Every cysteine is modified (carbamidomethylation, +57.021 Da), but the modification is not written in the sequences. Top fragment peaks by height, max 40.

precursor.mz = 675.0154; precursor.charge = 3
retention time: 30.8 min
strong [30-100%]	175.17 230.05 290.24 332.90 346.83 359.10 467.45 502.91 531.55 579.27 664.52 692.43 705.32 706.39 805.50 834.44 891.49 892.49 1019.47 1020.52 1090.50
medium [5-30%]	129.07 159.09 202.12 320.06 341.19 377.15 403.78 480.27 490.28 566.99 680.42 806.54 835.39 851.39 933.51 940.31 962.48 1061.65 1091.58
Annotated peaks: 175.17 = y1, 290.24 = y2, 377.15 = y3, 490.28 = y4, 705.32 = y7, 834.44 = y8, 891.49 = y9, 962.48 = y10, 1019.47 = y11, 1090.50 = y12, 480.27 = b4, 579.27 = b5, 692.43 = b6, 346.83 = b6²⁺, 805.50 = b7, 933.51 = b8, 467.45 = b8²⁺, 502.91 = b9²⁺, 1061.65 = b10, 531.55 = b10²⁺, 566.99 = b11²⁺, 129.07 = a1, 806.54 = b7 M+1, 835.39 = y8 M+1, 892.49 = y9 M+1, 1020.52 = y11 M+1, 1091.58 = y12 M+1
Peptide matches:
1. RGHEVIIQAGAGEGSAISDR | high, 99%
Elemental formula: C83H139N29O30
Calculated monoisotopic mass: 2022.0243 Da
Precursor error: +0.1 ppm
Matched intensity: 71%
Bonds covered: 14 of 19
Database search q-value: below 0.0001
Protein match: Alanine dehydrogenase (ald, A0QVQ8)
Protein positions: 29-48
Taxon: Mycolicibacterium smegmatis
Residues the ladder does not order: R1-E4, G14-A16

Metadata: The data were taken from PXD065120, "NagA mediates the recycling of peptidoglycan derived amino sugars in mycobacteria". Organism of origin: Mycolicibacterium smegmatis. Protease for the digest: trypsin. MS instrument: Orbitrap Fusion. Expect fragment mass errors of up to 0.5 m/z.